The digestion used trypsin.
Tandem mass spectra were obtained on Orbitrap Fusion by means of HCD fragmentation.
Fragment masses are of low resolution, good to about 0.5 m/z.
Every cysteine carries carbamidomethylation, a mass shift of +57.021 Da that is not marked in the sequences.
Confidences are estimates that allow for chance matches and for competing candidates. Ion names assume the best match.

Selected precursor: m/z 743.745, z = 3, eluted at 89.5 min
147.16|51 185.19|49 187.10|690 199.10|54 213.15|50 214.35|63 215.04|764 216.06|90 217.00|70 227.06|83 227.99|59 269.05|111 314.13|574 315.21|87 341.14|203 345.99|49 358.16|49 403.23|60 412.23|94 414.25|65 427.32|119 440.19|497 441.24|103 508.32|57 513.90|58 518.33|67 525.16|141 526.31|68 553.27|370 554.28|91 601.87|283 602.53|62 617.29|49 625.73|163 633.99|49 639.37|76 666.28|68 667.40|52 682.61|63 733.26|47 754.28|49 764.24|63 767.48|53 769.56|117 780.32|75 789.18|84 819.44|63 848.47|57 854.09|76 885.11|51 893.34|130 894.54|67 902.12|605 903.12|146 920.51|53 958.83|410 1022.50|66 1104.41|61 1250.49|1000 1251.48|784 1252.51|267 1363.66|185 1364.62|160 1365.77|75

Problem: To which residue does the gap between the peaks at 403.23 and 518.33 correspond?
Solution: The separation is 115.10, consistent with aspartate (D) at residue mass 115.03.

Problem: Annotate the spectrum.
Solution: y1+ = 147.16; a2+ = 187.10; b2+ = 215.04; b3+ = 314.13; y3+ = 403.23; b4+ = 427.32; y4+ = 518.33; y15+++ = 601.87; y5+ = 617.29; y10++ = 625.73; y16+++ = 639.37; y11++ = 682.61; b7+ = 767.48; y6+ = 780.32; y13++ = 789.18; b8-H2O+ = 848.47; y7+ = 893.34; y15++ = 902.12; y16++ = 958.83; y8+ = 1022.50; y10+ = 1250.49; y10+ isotope = 1251.48; y11+ = 1363.66; y11+ isotope = 1364.62

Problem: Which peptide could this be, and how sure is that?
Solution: TLVLPENVIPMELYVDQKK (0.99)